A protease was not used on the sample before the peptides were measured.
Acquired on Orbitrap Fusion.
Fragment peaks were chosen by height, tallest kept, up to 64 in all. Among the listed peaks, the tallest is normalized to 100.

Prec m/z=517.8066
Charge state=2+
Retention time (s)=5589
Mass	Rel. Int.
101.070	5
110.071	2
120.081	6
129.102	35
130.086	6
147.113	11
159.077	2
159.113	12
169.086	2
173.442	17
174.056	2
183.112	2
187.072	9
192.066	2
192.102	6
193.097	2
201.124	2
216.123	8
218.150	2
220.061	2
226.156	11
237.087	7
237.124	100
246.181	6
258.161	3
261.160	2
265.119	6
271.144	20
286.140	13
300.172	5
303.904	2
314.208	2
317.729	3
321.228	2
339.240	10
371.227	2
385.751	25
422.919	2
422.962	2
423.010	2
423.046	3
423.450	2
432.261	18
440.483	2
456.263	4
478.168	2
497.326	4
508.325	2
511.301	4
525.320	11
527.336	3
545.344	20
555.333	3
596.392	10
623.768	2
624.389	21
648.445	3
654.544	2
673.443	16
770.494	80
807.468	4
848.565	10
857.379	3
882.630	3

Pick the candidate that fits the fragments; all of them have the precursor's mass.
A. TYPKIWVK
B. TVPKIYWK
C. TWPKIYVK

The answer is A, TYPKIWVK.

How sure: near certain
Fragment ions: 237.124 -> a2; 770.494 -> y6; 129.102 -> y1-H2O; 385.751 -> y6²⁺; 624.389 -> PKIWV internal; 545.344 -> y4; 432.261 -> y3; 673.443 -> y5; 226.156 -> PK internal; 147.113 -> y1; 525.320 -> PKIW internal; 339.240 -> PKI internal; 265.119 -> b2; 130.086 -> y1-NH3; 246.181 -> y2; 300.172 -> IW internal; 527.336 -> y4-H2O